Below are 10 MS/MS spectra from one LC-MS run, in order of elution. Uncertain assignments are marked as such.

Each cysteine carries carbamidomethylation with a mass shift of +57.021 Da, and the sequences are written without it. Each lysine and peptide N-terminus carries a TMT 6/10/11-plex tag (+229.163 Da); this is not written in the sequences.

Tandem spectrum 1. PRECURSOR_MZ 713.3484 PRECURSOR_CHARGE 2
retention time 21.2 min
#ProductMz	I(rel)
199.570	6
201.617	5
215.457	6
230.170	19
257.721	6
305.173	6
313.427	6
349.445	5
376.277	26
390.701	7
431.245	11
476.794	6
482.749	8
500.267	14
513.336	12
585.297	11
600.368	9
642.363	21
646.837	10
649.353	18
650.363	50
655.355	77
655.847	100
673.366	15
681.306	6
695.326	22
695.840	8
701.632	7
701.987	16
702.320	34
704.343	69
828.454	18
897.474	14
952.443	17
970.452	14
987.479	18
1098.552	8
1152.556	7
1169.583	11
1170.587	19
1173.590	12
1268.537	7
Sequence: SNS[Phospho]NNSHK [firm, 98%]
Precursor error: +0.5 ppm; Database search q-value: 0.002; Protein: C2 domain-containing protein (PF3D7_0208100.1, O96168); Residues: 414-421; Residues whose order the peaks leave open: S1-N2
Annotated peaks: 230.170 whole tag, 376.277 y1, 431.245 b2, 500.267 b3-H3PO4, 513.336 y2, 600.368 y3, 704.343 prec-H2O++, 828.454 y5, 897.474 y6-H3PO4, 952.443 b7-H3PO4

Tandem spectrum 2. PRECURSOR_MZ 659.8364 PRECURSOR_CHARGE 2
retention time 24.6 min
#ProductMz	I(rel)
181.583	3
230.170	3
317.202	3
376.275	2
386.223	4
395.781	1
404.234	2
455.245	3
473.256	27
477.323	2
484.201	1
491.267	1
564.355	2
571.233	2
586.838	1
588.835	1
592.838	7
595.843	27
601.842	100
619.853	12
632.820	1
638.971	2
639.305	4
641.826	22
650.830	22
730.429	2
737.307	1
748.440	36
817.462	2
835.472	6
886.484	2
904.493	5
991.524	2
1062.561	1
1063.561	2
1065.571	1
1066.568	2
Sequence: SS[Phospho]SPSSTK [fair, 75%] or SSS[Phospho]PSSTK [speculative, 20%]
The site of the modification is ambiguous.
Protein: Rhoptry-associated protein 1 (PF3D7_1410400, Q8ILZ1); Residues: 144-151
Annotated peaks (first sequence): 230.170 whole tag, 317.202 b1, 376.275 y1, 386.223 b2-H3PO4, 473.256 b3-H3PO4, 477.323 y2, 484.201 b2, 564.355 y3, 571.233 b3, 650.830 prec-H2O++, 730.429 y5-H2O, 737.307 b5-H2O, 748.440 y5, 817.462 y6-H2O, 835.472 y6, 904.493 y7-H3PO4

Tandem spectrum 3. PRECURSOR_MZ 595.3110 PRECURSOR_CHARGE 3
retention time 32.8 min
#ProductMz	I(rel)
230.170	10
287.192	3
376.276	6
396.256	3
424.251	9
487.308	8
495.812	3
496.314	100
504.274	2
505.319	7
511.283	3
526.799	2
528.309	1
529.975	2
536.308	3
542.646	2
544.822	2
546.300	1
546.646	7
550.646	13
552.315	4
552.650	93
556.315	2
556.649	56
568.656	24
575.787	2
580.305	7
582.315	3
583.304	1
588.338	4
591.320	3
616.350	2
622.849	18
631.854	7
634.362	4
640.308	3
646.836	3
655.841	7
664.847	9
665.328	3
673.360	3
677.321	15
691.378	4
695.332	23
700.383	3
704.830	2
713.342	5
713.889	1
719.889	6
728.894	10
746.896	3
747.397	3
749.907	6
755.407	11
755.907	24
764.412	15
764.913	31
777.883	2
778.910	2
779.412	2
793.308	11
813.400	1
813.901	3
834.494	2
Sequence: GHSS[Phospho]DKEEK [good, 95%]
Precursor error: -0.6 ppm; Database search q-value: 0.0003; Protein: Putative autophagy-related protein 11 (ATG11, Q8I659); Residues: 1232-1240; Residues whose order the peaks leave open: S4-D5
Annotated peaks: 230.170 whole tag, 287.192 b1, 376.276 y1, 396.256 a2, 424.251 b2, 487.308 y2-H2O, 496.314 y4++, 505.319 y2, 511.283 b3, 526.799 b6-H3PO4++, 544.822 y5-H2O++, 575.787 b6++, 580.305 b4-H3PO4, 588.338 y6-H3PO4++, 591.320 b7-H3PO4++, 616.350 y3-H2O, 631.854 y7-H3PO4++, 634.362 y3, 640.308 b7++, 655.841 b8-H3PO4++, 695.332 b5-H3PO4, 700.383 y8-H3PO4++, 704.830 b8++, 793.308 b5

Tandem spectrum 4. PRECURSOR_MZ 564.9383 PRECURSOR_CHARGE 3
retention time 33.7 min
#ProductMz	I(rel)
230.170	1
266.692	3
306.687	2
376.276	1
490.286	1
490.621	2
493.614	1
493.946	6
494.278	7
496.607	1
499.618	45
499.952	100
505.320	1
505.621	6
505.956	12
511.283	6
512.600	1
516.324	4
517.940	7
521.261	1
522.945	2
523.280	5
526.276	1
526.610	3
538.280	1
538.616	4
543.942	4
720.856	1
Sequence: YRS[Phospho]S[Phospho]YDRK [speculative, 35%] or Y[Phospho]RS[Phospho]SYDRK [speculative, 15%] or Y[Phospho]RSS[Phospho]YDRK [speculative, 15%] or YRS[Phospho]SY[Phospho]DRK [speculative, 10%]
The site of the modification is ambiguous.
Annotated peaks (first sequence): 230.170 whole tag, 266.692 y2++, 376.276 y1

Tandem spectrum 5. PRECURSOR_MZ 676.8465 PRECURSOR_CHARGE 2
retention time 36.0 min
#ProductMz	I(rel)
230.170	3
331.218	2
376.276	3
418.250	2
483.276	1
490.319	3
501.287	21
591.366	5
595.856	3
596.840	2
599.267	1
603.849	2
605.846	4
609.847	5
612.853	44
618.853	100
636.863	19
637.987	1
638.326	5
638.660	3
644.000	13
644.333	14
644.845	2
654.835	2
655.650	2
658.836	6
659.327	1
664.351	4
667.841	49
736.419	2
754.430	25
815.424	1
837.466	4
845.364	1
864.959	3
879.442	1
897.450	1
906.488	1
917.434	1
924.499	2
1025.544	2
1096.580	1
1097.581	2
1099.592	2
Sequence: TST[Phospho]YTNK [firm, 98%]
Precursor error: -0.4 ppm; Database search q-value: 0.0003; Protein: Serine/threonine protein kinase, putative (PF3D7_1441300, Q8IL57); Residues: 1649-1655; Residues whose order the peaks leave open: none
Annotated peaks: 230.170 whole tag, 331.218 b1, 376.276 y1, 418.250 b2, 490.319 y2, 501.287 b3-H3PO4, 591.366 y3, 599.267 b3, 664.351 b4-H3PO4, 667.841 prec-H2O++, 736.419 y4-H2O, 754.430 y4, 837.466 y5-H3PO4, 845.364 b5-H2O, 879.442 b6-H3PO4, 917.434 y5-H2O, 924.499 y6-H3PO4

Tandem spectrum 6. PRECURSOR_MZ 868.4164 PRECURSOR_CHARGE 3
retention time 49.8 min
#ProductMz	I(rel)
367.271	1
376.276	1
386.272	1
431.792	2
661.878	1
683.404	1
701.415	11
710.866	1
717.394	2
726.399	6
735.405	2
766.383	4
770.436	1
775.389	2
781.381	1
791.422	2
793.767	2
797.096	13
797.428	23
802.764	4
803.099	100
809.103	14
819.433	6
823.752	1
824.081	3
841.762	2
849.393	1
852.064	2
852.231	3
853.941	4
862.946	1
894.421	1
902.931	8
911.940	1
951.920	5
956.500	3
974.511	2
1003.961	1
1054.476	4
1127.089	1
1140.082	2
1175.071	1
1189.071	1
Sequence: RISDS[Phospho]ADEYNNS[Phospho]EKK [good, 95%]
Precursor error: -0.5 ppm; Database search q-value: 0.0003; Protein: Nuclear polyadenylated RNA-binding protein NAB2, putative (PF3D7_0623100, C6KT67); Residues: 258-272; Residues whose order the peaks leave open: I2-D4, S5-D7, Y9-S12
Annotated peaks: 367.271 y2++, 376.276 y1, 386.272 b1, 431.792 y3++, 661.878 y7-H3PO4++, 683.404 b4-H2O, 701.415 b4, 710.866 y7++, 726.399 y8-H3PO4++, 766.383 y8-H2O++, 770.436 b5-H3PO4, 775.389 y8++, 819.433 y10-H3PO4++, 902.931 y11-H3PO4++, 951.920 y11++, 956.500 b7-H3PO4, 1003.961 y13-H3PO4++, 1054.476 b7

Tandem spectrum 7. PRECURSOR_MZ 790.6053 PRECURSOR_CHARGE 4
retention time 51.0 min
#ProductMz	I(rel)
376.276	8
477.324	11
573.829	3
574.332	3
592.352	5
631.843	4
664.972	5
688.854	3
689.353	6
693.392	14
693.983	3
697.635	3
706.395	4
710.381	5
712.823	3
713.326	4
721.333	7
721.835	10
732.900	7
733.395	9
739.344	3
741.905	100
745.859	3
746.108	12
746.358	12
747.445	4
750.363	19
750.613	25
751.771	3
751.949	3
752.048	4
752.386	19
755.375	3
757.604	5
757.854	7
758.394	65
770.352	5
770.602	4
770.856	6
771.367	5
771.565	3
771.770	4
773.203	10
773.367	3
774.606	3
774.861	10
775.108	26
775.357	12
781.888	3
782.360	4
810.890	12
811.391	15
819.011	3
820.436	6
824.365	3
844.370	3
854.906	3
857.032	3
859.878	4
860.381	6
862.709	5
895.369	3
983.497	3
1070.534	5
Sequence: RQSVTIYS[Phospho]DDEDSHM[Oxidation]SYNNDTK [fair, 75%] or RQSVT[Phospho]IYSDDEDSHM[Oxidation]SYNNDTK [speculative, 10%] or RQS[Phospho]VTIYSDDEDSHM[Oxidation]SYNNDTK [speculative, 5%]
The site of the modification is ambiguous.
Protein: Uncharacterized protein (PF3D7_0914100, C0H536); Residues: 1117-1138
Annotated peaks (first sequence): 376.276 y1, 477.324 y2, 573.829 b8-H3PO4++, 574.332 b8-H3PO4++ M+1, 592.352 y3, 688.854 b10-H3PO4++, 706.395 y4, 712.823 y10-NH3++, 713.326 y10-NH3++ M+1, 721.333 y10++, 721.835 y10++ M+1, 774.606 prec-CH4SO++++, 774.861 prec-CH4SO++++ M+1, 775.108 prec-CH4SO++++ M+2, 775.357 prec-CH4SO++++ M+3, 810.890 b12-H3PO4++, 811.391 b12-H3PO4++ M+1, 820.436 y5, 859.878 b12++, 860.381 b12++ M+1, 983.497 y6, 1070.534 y7

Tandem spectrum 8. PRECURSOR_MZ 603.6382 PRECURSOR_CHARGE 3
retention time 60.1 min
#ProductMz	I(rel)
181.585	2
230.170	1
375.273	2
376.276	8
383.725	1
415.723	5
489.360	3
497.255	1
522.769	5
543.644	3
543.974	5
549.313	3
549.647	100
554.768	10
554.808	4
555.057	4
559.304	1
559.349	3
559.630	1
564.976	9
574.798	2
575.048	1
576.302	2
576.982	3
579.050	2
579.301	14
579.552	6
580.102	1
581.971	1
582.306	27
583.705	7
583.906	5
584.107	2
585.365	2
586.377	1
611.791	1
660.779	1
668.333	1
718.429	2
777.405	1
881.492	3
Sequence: DRM[Oxidation]IS[Phospho]YDNLK [good, 90%]
Precursor error: -1.0 ppm; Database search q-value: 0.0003; Protein: Putative E3 ubiquitin-protein ligase protein PFF1365c (PFF1365c, C6KTB7); Residues: 7719-7728; Residues whose order the peaks leave open: D1-S5, D7-N8
Annotated peaks: 230.170 whole tag, 376.276 y1, 415.723 b5-H3PO4++, 489.360 y2, 497.255 b6-H3PO4++, 554.768 b7-H3PO4++, 582.306 prec-CH4SO+++, 586.377 y3-NH3, 611.791 b8-H3PO4++, 660.779 b8++, 668.333 b9-H3PO4++, 718.429 y4, 881.492 y5

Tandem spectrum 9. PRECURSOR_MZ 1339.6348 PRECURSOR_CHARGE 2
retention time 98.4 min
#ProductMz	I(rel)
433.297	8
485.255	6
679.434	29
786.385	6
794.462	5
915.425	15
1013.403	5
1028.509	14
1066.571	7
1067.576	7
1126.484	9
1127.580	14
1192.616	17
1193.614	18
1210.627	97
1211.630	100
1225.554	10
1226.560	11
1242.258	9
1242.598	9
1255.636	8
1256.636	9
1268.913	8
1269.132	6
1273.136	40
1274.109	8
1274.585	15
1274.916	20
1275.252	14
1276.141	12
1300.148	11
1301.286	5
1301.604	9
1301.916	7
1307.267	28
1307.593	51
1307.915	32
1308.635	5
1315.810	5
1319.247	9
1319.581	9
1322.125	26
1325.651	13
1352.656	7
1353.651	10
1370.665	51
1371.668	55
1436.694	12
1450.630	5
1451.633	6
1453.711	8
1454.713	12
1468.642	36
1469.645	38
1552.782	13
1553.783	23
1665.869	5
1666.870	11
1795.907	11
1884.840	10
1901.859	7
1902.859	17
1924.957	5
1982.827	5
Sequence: EGS[Phospho]ATEEIVQDGSGTNDFVGK [fair, 75%] or EGSAT[Phospho]EEIVQDGSGTNDFVGK [speculative, 20%]
The site of the modification is ambiguous.
Protein: Antigen 332, DBL-like protein (PF3D7_1149000, Q8IHN4); Residues: 3064-3084
Annotated peaks (first sequence): 433.297 y2, 485.255 b3-H3PO4, 679.434 y4, 786.385 b6-H3PO4, 794.462 y5, 915.425 b7-H3PO4, 1013.403 b7, 1028.509 b8-H3PO4, 1066.571 y8, 1067.576 y8 M+1, 1126.484 b8, 1127.580 b9-H3PO4, 1192.616 y10-H2O, 1193.614 y10-H2O M+1, 1210.627 y10, 1211.630 y10 M+1, 1225.554 b9, 1226.560 b9 M+1, 1255.636 b10-H3PO4, 1256.636 b10-H3PO4 M+1, 1308.635 y11-NH3, 1325.651 y11, 1370.665 b11-H3PO4, 1371.668 b11-H3PO4 M+1, 1436.694 y12-NH3, 1450.630 b11-H2O, 1451.633 b11-H2O M+1, 1453.711 y12, 1454.713 y12 M+1, 1468.642 b11, 1469.645 b11 M+1, 1552.782 y13, 1553.783 y13 M+1, 1665.869 y14, 1901.859 b17-H3PO4

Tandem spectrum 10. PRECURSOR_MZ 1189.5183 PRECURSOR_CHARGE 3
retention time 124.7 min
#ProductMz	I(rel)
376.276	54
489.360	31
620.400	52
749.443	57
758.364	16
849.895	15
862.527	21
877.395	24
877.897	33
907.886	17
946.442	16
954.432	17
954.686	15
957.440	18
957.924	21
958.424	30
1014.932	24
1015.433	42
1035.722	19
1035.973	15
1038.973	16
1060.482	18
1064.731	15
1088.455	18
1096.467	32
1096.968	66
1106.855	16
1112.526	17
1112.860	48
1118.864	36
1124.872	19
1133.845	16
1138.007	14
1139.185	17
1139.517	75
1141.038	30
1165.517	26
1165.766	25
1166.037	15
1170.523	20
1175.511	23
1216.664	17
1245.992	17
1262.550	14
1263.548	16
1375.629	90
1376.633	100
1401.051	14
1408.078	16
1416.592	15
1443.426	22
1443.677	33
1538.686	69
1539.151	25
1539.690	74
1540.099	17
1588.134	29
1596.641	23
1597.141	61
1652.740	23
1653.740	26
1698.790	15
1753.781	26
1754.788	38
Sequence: GNQNDSTNDSIYNTSSNNS[Phospho]S[Phospho]NTLEMLK [speculative, 25%] or GNQNDSTNDSIYNTSS[Phospho]NNSS[Phospho]NTLEMLK [speculative, 15%] or GNQNDSTNDSIYNTSS[Phospho]NNS[Phospho]SNTLEMLK [speculative, 15%] or GNQNDSTNDSIYNTSSNNSS[Phospho]NT[Phospho]LEMLK [speculative, 10%]
The site of the modification is ambiguous.
Annotated peaks (first sequence): 376.276 y1, 489.360 y2, 620.400 y3, 749.443 y4, 758.364 b5, 862.527 y5, 946.442 b7, 1014.932 y15++, 1015.433 y15++ M+1, 1060.482 b8, 1096.467 y16++, 1096.968 y16++ M+1, 1175.511 b9, 1262.550 b10, 1263.548 b10 M+1, 1375.629 b11, 1376.633 b11 M+1, 1538.686 b12, 1539.690 b12 M+1, 1652.740 b13, 1653.740 b13 M+1, 1753.781 b14, 1754.788 b14 M+1

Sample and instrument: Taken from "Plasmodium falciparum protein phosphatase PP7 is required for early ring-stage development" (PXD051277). Sample: Plasmodium falciparum 3D7. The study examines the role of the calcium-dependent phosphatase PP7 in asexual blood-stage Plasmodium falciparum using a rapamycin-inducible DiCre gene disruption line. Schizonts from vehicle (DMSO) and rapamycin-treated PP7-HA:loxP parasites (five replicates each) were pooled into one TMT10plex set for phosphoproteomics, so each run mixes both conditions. Experimental condition: strain: 3D7 DiCre PP7-HA:loxP; material: schizonts (saponin-lysed parasite pellet); medium: RPMI 1640 with Albumax II in human erythrocytes; extract: SMOAC phosphopeptide enrichment, basic reversed-phase fractionation; tmt channels: vehicle (DMSO) vs rapamycin-induced PP7 disruption, 5 each; fraction: fraction 4. The digest was prepared with trypsin. Acquired on Orbitrap Eclipse with CID.